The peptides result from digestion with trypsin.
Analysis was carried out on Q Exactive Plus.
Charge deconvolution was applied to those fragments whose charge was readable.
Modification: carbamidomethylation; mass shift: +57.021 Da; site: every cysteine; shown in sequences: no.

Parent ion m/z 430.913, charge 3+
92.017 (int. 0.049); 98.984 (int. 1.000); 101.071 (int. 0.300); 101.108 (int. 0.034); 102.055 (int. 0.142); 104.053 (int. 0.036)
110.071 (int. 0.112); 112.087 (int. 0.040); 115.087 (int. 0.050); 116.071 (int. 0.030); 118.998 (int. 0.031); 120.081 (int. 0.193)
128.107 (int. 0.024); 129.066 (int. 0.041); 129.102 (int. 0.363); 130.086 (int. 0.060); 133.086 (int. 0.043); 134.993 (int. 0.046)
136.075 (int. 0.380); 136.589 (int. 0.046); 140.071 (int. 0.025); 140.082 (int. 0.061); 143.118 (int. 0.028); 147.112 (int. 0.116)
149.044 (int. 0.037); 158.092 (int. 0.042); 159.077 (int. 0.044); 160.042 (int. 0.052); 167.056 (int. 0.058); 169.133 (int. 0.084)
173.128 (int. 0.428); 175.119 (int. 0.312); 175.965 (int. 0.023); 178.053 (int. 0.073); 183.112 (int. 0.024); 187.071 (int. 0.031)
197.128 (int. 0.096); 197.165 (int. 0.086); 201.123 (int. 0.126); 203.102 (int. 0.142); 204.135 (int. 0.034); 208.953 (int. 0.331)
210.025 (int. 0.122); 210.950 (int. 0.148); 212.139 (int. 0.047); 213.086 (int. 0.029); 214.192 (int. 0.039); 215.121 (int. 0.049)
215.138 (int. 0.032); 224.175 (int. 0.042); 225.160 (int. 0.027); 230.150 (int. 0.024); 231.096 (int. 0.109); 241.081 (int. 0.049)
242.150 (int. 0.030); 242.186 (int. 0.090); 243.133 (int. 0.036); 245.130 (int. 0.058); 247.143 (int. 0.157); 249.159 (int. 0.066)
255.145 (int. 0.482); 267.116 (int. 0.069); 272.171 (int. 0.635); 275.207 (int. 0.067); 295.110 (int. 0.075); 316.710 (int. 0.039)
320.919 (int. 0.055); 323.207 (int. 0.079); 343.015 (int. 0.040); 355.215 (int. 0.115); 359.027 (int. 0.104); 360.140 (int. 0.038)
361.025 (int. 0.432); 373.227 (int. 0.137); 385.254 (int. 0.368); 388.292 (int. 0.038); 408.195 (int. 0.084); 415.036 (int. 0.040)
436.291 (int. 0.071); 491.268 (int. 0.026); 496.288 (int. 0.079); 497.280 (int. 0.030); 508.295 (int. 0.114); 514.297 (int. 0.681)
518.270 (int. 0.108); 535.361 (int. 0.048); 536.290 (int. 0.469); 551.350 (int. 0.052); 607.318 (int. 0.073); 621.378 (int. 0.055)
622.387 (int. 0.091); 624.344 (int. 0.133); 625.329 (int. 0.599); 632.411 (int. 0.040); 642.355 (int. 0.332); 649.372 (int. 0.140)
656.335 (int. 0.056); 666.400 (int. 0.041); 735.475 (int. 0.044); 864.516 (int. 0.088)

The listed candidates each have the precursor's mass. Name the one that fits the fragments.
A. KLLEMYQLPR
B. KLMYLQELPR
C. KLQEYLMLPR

B - KLMYLQELPR.

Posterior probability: 99%
Ions assigned: y1 +R 175.119, y2 +P 272.171, y2++ 136.589, y3 +L 385.254, y4 +E 514.297, y5 +Q 642.355, b2 +KL 242.186, b3 +M 373.227, b4 +Y 536.290, b5 +L 649.372, y1-NH3 158.092, y2-NH3 255.145, y4-H2O 496.288, y5-H2O 624.344, y5-NH3 625.329, b2-H2O 224.175, b2-NH3 225.160, b3-H2O 355.215, a1 101.108, a2 214.192, a4 508.295, a5 621.378, internal EL-CO 215.138, internal LQ 242.150, internal EL 243.133, internal LM 245.130, internal MY-CO 267.116, internal MY 295.110, internal LMY 408.195, Q immonium 101.071, E immonium 102.055, M immonium 104.053, R-NH3 immonium 112.087, Y immonium 136.075